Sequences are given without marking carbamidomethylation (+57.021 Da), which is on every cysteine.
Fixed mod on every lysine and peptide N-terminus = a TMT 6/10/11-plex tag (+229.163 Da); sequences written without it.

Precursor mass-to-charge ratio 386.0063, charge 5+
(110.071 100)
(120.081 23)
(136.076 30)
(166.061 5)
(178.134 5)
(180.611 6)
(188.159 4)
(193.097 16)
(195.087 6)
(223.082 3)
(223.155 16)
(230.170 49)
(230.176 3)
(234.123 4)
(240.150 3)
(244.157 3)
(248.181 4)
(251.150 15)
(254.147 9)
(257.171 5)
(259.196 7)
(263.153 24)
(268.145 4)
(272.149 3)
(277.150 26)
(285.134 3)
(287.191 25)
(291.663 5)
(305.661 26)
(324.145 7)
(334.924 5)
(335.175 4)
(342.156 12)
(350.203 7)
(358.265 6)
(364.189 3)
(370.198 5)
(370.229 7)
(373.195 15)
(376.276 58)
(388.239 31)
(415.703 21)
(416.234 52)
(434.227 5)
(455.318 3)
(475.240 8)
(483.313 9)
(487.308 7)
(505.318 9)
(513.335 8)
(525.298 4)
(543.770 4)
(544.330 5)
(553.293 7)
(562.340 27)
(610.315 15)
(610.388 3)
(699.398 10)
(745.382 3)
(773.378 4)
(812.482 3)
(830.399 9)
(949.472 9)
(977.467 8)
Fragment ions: immonium H 110.07 | y1 376.28 | b2 416.23 | cleaved tag 230.17 | a2 388.24 | immonium Y 136.08 | y3 562.34 | b3^2+ 277.15 | b4^2+ 305.66 | b1 287.19 | immonium F 120.08 | b6^2+ 415.70 | int. HL-CO 223.16 | b4 610.32 | int. HL 251.15 | int. GFH 342.16 | y4 699.40 | b6 830.40 | a7 949.47 | y2 505.32 | b7 977.47 | y4^2+ 350.20 | a1 259.20 | b3 553.29 | y2-H2O 487.31 | int. HG 195.09 | y1-H2O 358.27 | y3-H2O 544.33 | b3-H2O^2+ 268.15 | a3 525.30 | b5 773.38 | int. FH 285.13 | a5 745.38 | y5 812.48 | y2-H2O^2+ 244.16
Possible sequences:
- GEHGYGFHLHGEK [almost certain, 99%]
Error: +0.1 ppm
Source protein: Na(+)/H(+) exchange regulatory cofactor NHE-RF (A0A481BZK7)
Protein positions: 17-29
Taxon: Sus scrofa
Precursor neutral mass: 1924.995 Da

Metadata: organism=Sus scrofa domesticus. Experimental condition: material: lung tissue; tmt mix: control and hydrogen sulfide inhalation lung samples; fraction: fraction 4. Peptides were generated by digestion with trypsin. Instrument: Orbitrap Fusion Lumos, HCD.